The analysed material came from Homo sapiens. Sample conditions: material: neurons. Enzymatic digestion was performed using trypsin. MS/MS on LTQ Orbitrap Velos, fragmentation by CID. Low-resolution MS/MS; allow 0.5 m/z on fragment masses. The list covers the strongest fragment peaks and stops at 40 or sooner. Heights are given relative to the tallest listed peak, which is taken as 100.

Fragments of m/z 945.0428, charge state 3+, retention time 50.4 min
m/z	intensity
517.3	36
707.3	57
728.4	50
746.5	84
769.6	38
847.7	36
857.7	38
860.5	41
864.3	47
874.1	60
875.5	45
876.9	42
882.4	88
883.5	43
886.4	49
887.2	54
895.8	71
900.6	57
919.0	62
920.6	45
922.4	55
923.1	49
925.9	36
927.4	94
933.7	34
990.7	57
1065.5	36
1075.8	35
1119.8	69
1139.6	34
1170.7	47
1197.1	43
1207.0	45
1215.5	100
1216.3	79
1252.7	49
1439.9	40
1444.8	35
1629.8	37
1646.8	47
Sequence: VAAAPDEDLDGDDEDDAEDEN(+0.98)NIDNR (possible, 50%); alternatively VAAAPDEDLDGDDEDDAEDENN(+0.98)IDNR (unlikely, 35%); alternatively VAAAPDEDLDGDDEDDAEDENNIDN(+0.98)R (unlikely, 5%)
The site of the modification is ambiguous.
Source protein: EKC/KEOPS complex subunit GON7 (GON7, Q9BXV9) | Protein positions: 60-85 | Measured neutral mass: 2832.107 Da
Fragment ions under the best match: 517.3 [y4] | 707.3 [b14²⁺] | 746.5 [y6] | 769.6 [b8] | 875.5 [y7] | 882.4 [b9] | 883.5 [b9 iso1] | 919.0 [y16²⁺] | 922.4 [b18²⁺] | 990.7 [y8] | 1119.8 [y9] | 1215.5 [b23²⁺]